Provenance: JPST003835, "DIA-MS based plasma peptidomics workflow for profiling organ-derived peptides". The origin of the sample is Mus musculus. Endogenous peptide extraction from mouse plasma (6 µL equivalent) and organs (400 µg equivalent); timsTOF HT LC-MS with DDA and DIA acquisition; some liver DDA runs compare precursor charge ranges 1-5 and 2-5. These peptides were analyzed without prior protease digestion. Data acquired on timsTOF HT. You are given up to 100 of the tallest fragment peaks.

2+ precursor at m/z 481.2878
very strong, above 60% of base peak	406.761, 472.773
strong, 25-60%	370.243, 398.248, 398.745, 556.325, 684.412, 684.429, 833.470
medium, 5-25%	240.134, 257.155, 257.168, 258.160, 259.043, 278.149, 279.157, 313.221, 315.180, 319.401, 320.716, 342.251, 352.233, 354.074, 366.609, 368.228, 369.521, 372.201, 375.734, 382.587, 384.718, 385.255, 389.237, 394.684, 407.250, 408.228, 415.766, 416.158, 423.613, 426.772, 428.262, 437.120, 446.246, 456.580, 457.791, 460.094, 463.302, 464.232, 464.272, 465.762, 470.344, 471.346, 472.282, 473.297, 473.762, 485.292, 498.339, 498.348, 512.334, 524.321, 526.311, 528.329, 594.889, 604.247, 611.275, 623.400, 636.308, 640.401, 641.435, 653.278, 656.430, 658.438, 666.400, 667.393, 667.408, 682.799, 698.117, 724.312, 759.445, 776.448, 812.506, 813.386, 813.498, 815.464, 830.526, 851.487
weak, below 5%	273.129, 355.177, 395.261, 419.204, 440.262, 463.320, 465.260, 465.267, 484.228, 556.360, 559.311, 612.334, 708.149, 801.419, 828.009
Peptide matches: {"KGAKIWKM": "99%"}
Precursor error: +3.3 ppm
Intensity explained: 43%
Protein match: NMDA receptor synaptonuclear signaling and neuronal migration factor (Nsmf, Q99NF2)
Precursor neutral mass: 960.561 Da
Stretches of unproven order: A3-K4
Peak identities: 240.134 b_3-NH3, 278.149 y_2, 313.221 int(AKI), 368.228 b_4-NH3, 370.243 int(GAKI), 385.255 b_4, 398.248 b_7-NH3++, 406.761 b_7++, 428.262 int(KIW), 464.232 y_3, 470.344 a_5, 472.282 precursor-H2O++, 472.773 precursor-NH3++, 498.339 b_5, 556.360 int(KIWK), 667.393 b_6-NH3, 684.412 b_6, 776.448 y_6, 812.506 b_7, 833.470 y_7